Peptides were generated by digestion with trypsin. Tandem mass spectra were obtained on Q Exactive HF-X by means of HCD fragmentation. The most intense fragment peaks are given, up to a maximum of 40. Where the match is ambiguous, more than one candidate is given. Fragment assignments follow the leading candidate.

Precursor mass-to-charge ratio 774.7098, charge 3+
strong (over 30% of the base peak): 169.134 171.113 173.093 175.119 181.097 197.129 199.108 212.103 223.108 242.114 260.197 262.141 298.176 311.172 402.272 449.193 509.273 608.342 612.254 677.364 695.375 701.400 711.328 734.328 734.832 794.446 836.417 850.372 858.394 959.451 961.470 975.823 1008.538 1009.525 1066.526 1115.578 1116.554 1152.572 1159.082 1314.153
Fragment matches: y1 +R = 175.12; y6 = 701.40; y8 +EM = 961.47; b8 = 850.37; b2-64 = 181.10
Leading candidate: M(ox)PSAVGYQPTLAEEMGVLQER
Confidence: outside chance
Alternatives: MP(ox)SAVGYQPTLAEEMGVLQER [outside chance]
Measured neutral mass: 2321.108 Da